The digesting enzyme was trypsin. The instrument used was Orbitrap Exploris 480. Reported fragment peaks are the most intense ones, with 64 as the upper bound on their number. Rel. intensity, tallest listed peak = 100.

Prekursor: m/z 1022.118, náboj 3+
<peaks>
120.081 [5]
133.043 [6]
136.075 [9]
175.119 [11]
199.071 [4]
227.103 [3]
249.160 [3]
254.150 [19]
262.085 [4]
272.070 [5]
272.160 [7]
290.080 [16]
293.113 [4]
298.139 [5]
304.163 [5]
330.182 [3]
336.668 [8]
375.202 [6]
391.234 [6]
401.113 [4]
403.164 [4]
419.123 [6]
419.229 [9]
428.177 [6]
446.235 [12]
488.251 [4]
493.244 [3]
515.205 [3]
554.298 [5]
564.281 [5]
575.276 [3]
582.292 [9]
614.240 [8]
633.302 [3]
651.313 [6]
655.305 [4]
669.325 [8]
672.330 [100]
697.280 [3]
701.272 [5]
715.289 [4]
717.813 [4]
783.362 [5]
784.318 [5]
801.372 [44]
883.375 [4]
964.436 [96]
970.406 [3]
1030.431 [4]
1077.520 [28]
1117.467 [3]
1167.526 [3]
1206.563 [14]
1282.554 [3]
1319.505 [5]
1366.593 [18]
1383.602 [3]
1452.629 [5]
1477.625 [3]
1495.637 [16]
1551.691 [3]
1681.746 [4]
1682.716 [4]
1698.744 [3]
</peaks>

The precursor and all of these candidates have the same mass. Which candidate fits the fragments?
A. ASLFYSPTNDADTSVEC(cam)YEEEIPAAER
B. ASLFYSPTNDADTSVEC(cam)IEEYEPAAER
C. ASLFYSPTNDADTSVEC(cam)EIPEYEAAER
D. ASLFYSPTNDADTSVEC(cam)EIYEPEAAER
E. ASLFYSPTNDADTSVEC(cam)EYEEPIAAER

D.

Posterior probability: 99%
Explained peaks:
  120.081 imm F
  133.043 imm C(cam)
  136.075 imm Y
  175.119 y1
  227.103 internal EP
  254.150 b3-H2O
  262.085 internal EC(cam)-CO
  272.070 internal EC(cam)-H2O
  272.160 b3
  290.080 internal EC(cam)
  293.113 internal YE
  298.139 internal PEA
  304.163 y2
  336.668 y6^2
  375.202 y3
  391.234 a4
  401.113 internal EC(cam)E-H2O
  403.164 internal C(cam)EI
  419.123 internal EC(cam)E
  419.229 b4
  428.177 internal PTND
  446.235 y4
  554.298 a5
  564.281 b5-H2O
  575.276 y5
  582.292 b5
  614.240 internal PTNDAD
  651.313 b6-H2O
  655.305 y6-NH3
  669.325 b6
  672.330 y6
  783.362 y7-H2O
  801.372 y7
  883.375 y15-NH3^2
  964.436 y8
  1077.520 y9
  1167.526 b11
  1206.563 y10
  1282.554 b12
  1366.593 y11
  1383.602 b13
  1452.629 b14-H2O
  1477.625 y12-H2O
  1495.637 y12
  1551.691 b15-H2O
  1681.746 y14
  1698.744 b16